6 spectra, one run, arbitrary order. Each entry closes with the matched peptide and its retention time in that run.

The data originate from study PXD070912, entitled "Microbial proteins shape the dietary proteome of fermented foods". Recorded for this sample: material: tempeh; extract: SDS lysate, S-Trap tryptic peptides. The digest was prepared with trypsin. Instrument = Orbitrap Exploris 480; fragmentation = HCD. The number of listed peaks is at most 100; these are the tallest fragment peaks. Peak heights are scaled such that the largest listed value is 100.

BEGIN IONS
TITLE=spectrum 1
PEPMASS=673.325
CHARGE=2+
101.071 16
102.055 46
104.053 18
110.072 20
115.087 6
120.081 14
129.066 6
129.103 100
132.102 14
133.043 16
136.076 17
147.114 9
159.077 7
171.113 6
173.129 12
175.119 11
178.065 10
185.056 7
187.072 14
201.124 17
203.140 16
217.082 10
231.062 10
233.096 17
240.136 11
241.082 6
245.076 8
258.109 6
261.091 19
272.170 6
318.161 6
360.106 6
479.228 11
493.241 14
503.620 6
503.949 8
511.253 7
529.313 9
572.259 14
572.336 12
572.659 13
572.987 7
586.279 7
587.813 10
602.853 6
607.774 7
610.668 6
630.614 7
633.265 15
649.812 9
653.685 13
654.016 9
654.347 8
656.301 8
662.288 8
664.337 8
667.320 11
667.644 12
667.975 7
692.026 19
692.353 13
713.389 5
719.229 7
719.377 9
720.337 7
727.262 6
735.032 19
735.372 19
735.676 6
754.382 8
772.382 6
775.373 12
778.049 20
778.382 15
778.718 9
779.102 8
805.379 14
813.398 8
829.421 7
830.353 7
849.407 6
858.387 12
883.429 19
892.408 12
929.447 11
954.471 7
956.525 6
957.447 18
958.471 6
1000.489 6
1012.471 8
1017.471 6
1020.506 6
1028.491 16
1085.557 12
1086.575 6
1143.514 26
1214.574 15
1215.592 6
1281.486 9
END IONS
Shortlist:
  MEESRPGAVADAL	99%
Annotated peaks: 102.055 (E immonium), 104.053 (M immonium), 132.102 (y1), 203.140 (y2), 233.096 (a2), 261.091 (b2), 318.161 (y3), 479.228 (b9^2), 572.259 (b11^2), 607.774 (b12^2), 633.265 (b5), 713.389 (y8), 858.387 (b8), 956.525 (y10), 957.447 (b9), 1000.489 (a10), 1028.491 (b10), 1085.557 (y11), 1143.514 (b11)
Recorded at 55.4 min

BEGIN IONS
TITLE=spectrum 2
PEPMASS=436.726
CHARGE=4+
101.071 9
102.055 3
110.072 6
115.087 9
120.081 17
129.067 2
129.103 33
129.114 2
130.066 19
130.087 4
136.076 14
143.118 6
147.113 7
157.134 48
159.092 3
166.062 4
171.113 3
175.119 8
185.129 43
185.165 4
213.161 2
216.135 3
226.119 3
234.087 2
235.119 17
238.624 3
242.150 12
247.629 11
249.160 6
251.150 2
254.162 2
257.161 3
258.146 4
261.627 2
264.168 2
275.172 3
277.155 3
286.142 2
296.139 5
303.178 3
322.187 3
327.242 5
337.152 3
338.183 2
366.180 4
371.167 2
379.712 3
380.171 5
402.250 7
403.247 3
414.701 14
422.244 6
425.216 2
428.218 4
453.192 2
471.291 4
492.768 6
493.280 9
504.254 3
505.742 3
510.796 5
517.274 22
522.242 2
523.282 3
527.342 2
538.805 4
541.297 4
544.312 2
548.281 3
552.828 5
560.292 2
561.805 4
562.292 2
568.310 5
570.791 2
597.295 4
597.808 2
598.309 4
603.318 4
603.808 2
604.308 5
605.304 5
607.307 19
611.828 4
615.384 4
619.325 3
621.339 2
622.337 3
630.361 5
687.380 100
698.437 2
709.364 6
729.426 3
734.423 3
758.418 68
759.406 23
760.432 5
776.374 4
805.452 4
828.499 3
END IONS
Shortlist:
  PHWTSDSKALQAFQK	99%
Annotated peaks: 101.071 (Q immonium), 110.072 (H immonium), 120.081 (F immonium), 129.103 (y1-H2O), 130.087 (y1-NH3), 147.113 (y1), 159.092 (W immonium), 235.119 (b2), 257.161 (y2-H2O), 258.146 (y2-NH3), 261.627 (b4^2), 275.172 (y2), 296.139 (b5-H2O^2), 422.244 (y3), 493.280 (y4), 505.742 (b9^2), 510.796 (y9^2), 522.242 (b4), 568.310 (y10^2), 603.318 (y11-NH3^2), 604.308 (y5-NH3), 611.828 (y11^2), 621.339 (y5), 734.423 (y6), 805.452 (y7)
Recorded at 49.6 min

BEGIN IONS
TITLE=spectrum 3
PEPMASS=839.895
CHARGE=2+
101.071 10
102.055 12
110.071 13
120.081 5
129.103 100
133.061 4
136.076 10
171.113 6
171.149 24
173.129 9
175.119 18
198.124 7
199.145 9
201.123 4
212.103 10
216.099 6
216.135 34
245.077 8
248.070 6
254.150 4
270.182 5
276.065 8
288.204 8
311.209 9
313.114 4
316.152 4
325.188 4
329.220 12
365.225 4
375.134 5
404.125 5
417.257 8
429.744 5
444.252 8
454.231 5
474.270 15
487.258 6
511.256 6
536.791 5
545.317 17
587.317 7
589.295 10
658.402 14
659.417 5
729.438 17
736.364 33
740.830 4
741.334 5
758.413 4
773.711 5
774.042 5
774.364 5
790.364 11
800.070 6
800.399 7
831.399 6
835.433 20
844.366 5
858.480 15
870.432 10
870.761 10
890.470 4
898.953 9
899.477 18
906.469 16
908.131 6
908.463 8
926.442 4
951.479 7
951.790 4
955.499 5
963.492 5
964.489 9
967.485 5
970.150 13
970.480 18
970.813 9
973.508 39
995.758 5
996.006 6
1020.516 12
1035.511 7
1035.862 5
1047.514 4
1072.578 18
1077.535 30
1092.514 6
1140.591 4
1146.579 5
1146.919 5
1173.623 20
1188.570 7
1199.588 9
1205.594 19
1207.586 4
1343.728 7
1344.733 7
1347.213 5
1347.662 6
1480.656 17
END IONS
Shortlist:
  VVN[+0.9840]C[+57.0215]QGNAVFDGELR	99%
Annotated peaks: 101.071 (Q immonium), 102.055 (E immonium), 120.081 (F immonium), 171.149 (a2), 175.119 (y1), 199.145 (b2), 288.204 (y2), 375.134 (internal VN[+0.9840]C[+57.0215]), 404.125 (internal N[+0.9840]C[+57.0215]Q), 474.270 (y4), 589.295 (y5), 736.364 (y6), 740.830 (y13^2), 741.334 (y13^2 13C), 790.364 (y14^2), 835.433 (y7), 844.366 (b8), 906.469 (y8), 1020.516 (y9), 1077.535 (y10), 1188.570 (y11-NH3), 1205.594 (y11), 1480.656 (y13)
Recorded at 66.2 min

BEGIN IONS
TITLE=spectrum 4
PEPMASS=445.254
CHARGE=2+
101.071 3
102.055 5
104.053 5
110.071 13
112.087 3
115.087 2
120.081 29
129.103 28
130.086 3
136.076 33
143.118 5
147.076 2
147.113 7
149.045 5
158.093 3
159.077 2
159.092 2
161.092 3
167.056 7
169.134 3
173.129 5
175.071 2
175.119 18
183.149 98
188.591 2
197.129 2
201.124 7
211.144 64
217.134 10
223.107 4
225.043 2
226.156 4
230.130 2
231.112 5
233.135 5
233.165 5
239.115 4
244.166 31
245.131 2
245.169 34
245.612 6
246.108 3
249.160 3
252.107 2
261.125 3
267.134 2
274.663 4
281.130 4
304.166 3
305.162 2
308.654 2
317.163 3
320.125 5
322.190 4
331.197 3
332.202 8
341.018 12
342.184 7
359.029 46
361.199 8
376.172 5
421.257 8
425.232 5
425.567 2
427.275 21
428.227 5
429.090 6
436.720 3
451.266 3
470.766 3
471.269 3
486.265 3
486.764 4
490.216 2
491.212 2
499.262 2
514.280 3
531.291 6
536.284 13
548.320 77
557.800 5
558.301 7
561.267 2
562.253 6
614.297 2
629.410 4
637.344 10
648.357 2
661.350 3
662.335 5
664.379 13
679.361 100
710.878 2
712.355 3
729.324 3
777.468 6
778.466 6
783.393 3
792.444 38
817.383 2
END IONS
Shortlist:
  PIMPYLR	98%
Annotated peaks: 104.053 (M immonium), 112.087 (R-NH3 immonium), 136.076 (Y immonium), 158.093 (y1-NH3), 175.119 (y1), 183.149 (a2), 211.144 (b2), 245.131 (internal IM), 261.125 (internal PY), 274.663 (y4^2), 342.184 (b3), 451.266 (y3), 531.291 (y4-NH3), 548.320 (y4), 662.335 (y5-NH3), 679.361 (y5), 792.444 (y6)
Recorded at 65.0 min

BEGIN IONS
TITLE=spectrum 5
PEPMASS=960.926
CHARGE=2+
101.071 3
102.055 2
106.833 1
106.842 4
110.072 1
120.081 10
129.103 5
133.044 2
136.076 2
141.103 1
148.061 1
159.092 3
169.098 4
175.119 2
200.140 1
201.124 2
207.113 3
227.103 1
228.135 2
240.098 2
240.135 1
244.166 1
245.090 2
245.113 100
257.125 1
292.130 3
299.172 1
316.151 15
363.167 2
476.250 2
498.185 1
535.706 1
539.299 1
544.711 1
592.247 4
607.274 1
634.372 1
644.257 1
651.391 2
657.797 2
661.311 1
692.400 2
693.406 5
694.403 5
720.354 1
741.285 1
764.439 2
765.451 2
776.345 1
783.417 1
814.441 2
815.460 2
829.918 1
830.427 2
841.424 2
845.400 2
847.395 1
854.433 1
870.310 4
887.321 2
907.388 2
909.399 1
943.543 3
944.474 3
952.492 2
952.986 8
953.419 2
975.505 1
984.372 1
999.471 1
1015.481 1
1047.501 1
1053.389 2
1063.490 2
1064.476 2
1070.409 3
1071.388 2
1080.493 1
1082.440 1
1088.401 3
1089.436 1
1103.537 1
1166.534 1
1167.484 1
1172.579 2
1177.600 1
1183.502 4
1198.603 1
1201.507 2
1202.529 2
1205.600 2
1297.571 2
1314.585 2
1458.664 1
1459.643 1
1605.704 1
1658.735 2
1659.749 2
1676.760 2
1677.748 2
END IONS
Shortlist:
  QQEEENEGGSILSGFAPE	99%
Annotated peaks: 101.071 (a1), 102.055 (E immonium), 120.081 (F immonium), 141.103 (internal AP-CO), 148.061 (y1), 169.098 (internal AP), 201.124 (internal SI), 227.103 (y2-H2O), 240.098 (b2-NH3), 245.113 (y2), 257.125 (b2), 292.130 (internal SGF), 316.151 (y3), 363.167 (internal SGFA), 498.185 (b4-NH3), 607.274 (y6), 644.257 (b5), 720.354 (y7), 870.310 (b7-NH3), 887.321 (b7), 984.372 (b9-NH3), 1070.409 (b10-H2O), 1071.388 (b10-NH3), 1088.401 (b10), 1183.502 (b11-H2O), 1201.507 (b11), 1297.571 (b12-NH3), 1314.585 (b12), 1605.704 (b15), 1658.735 (b16-H2O), 1659.749 (b16-H2O 13C), 1676.760 (b16)
Recorded at 92.8 min

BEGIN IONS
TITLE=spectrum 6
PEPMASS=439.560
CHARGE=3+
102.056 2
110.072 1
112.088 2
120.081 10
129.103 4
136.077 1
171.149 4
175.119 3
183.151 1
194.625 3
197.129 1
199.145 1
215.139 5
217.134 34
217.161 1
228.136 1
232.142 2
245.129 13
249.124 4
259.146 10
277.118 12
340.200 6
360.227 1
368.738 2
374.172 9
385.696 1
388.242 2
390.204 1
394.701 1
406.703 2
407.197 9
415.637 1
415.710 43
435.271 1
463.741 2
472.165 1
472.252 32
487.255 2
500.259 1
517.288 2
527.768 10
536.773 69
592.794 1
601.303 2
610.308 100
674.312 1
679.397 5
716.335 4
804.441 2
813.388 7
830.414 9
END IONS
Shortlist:
  PFELPSEERGR	99%
Annotated peaks: 102.056 (E immonium), 112.088 (R-NH3 immonium), 120.081 (F immonium), 175.119 (y1), 194.625 (y3^2), 217.134 (a2), 232.142 (y2), 245.129 (b2), 249.124 (internal FE-CO), 259.146 (y4^2), 277.118 (internal FE), 374.172 (b3), 388.242 (y3), 390.204 (internal FEL), 406.703 (y7-H2O^2), 407.197 (y7-NH3^2), 415.710 (y7^2), 463.741 (y8-NH3^2), 472.252 (y8^2), 487.255 (b4), 500.259 (y4-NH3), 517.288 (y4), 527.768 (y9-H2O^2), 536.773 (y9^2), 601.303 (y10-H2O^2), 610.308 (y10^2), 716.335 (y6-NH3), 813.388 (y7-NH3), 830.414 (y7)
Recorded at 82.0 min